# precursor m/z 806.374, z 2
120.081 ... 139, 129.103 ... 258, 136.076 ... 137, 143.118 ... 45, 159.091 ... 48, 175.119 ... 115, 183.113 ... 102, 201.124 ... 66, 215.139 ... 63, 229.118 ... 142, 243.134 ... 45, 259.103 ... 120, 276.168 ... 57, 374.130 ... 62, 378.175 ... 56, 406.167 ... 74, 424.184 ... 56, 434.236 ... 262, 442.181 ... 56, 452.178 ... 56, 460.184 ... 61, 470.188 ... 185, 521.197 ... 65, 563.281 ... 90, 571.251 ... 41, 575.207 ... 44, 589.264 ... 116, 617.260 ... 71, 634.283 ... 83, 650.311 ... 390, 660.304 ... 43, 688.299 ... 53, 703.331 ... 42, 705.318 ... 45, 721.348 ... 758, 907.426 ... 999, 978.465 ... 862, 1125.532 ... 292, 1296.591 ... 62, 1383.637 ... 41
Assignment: LDSGNFAWASEGTTR
Confidence in the match: 0.99
Alternatives: none found
Share of listed intensity explained: 79%; Measured neutral mass: 1610.733 Da; Stretches of unproven order: L1-D2, G4-N5, G12-T13
Ion assignments:
120.081 ... 139 "imm(F)", 129.103 ... 258 "?", 136.076 ... 137 "?", 143.118 ... 45 "?", 159.091 ... 48 "imm(W)", 175.119 ... 115 "y1", 183.113 ... 102 "?", 201.124 ... 66 "a2", 215.139 ... 63 "?", 229.118 ... 142 "b2", 243.134 ... 45 "?", 259.103 ... 120 "int(SGN)", 276.168 ... 57 "y2", 374.130 ... 62 "int(DSGN)", 378.175 ... 56 "?", 406.167 ... 74 "?", 424.184 ... 56 "?", 434.236 ... 262 "y4", 442.181 ... 56 "?", 452.178 ... 56 "?", 460.184 ... 61 "?", 470.188 ... 185 "b5-NH3", 521.197 ... 65 "?", 563.281 ... 90 "y5", 571.251 ... 41 "?", 575.207 ... 44 "?", 589.264 ... 116 "?", 617.260 ... 71 "b6-NH3", 634.283 ... 83 "b6", 650.311 ... 390 "y6", 660.304 ... 43 "?", 688.299 ... 53 "b7-NH3", 703.331 ... 42 "y7-H2O", 705.318 ... 45 "b7", 721.348 ... 758 "y7", 907.426 ... 999 "y8", 978.465 ... 862 "y9", 1125.532 ... 292 "y10", 1296.591 ... 62 "y12", 1383.637 ... 41 "y13"

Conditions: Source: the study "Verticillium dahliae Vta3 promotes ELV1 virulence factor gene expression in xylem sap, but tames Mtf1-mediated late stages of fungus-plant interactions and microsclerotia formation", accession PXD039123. Species: Verticillium dahliae JR2. The sample: strain: JR2; material: mycelium; medium: potato dextrose medium; time: 5 days growth; extract: GFP-Trap pull-down eluate. The digest was prepared with trypsin. Acquisition was done on Q Exactive HF. The peak lists were processed by MaxQuant, which moves fragments of known charge to their 1+ m/z.